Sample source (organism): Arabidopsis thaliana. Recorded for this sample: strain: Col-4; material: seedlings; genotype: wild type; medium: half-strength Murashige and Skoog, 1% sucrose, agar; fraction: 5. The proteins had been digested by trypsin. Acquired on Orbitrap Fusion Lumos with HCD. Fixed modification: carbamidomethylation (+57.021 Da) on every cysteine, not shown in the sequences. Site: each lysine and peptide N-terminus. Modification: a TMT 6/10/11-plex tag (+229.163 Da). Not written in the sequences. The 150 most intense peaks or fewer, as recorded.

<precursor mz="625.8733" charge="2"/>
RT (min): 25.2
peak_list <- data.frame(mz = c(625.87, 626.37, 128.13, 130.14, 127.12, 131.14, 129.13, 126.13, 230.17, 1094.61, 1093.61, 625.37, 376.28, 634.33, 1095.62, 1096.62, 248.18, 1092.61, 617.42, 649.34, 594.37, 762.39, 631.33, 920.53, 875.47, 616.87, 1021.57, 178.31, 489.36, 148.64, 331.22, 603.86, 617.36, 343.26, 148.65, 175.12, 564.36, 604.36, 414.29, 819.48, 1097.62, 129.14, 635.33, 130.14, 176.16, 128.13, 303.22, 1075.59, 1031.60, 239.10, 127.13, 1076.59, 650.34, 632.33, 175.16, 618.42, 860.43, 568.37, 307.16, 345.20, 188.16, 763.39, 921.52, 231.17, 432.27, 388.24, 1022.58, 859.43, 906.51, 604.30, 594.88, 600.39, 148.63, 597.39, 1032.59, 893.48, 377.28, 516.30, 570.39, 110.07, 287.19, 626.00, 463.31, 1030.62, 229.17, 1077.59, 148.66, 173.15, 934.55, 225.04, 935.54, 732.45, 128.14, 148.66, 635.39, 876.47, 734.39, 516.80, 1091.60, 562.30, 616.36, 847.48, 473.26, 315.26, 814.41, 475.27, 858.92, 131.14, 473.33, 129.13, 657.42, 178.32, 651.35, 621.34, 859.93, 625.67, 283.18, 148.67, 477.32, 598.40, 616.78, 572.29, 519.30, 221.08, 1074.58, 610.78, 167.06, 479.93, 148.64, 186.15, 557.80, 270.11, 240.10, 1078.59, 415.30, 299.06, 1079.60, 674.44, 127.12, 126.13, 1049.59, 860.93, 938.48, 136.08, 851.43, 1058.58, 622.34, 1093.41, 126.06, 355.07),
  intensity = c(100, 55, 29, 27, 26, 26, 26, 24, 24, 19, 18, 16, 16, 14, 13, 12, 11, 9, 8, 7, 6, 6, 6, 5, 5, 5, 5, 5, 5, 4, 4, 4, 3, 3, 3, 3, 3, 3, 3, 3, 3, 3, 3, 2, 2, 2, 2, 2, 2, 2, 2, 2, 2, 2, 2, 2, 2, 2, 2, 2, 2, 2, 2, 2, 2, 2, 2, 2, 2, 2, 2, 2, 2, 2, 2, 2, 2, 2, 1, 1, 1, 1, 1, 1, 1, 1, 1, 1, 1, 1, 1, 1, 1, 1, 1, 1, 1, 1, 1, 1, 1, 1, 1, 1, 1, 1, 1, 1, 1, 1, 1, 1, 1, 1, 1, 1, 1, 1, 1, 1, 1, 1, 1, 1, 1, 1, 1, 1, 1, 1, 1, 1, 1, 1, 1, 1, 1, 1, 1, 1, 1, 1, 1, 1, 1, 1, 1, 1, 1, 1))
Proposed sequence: TTSDQLK
ID confidence: 0.99
Mods: only the fixed ones
Elemental formula: C48[13C]8H97N11[15N]2O18
Theoretical neutral mass: 1249.7284 Da
Error: +2.9 ppm
Matched intensity: 63%
Cleavages seen: 6 of 6
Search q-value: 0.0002
Measured neutral mass: 1249.732 Da
Fragment ions:
* 126.13 = reporter
* 126.13 = reporter
* 127.12 = reporter
* 127.12 = reporter
* 127.13 = reporter
* 128.13 = reporter
* 128.13 = reporter
* 128.14 = reporter
* 129.13 = reporter
* 129.13 = reporter
* 129.14 = reporter
* 130.14 = reporter
* 130.14 = reporter
* 131.14 = reporter
* 131.14 = reporter
* 230.17 = tag ion
* 231.17 = tag ion 13C
* 303.22 = a1
* 331.22 = b1
* 376.28 = y1
* 377.28 = y1 13C
* 432.27 = b2
* 489.36 = y2
* 519.30 = b3
* 600.39 = y3-NH3
* 616.87 = precursor-H2O 2+
* 617.36 = precursor-H2O 2+ 13C
* 617.42 = y3
* 618.42 = y3 13C
* 625.87 = precursor 2+
* 626.37 = precursor 2+ 13C
* 634.33 = b4
* 635.33 = b4 13C
* 732.45 = y4
* 734.39 = a5
* 762.39 = b5
* 763.39 = b5 13C
* 819.48 = y5
* 847.48 = a6
* 875.47 = b6
* 876.47 = b6 13C
* 920.53 = y6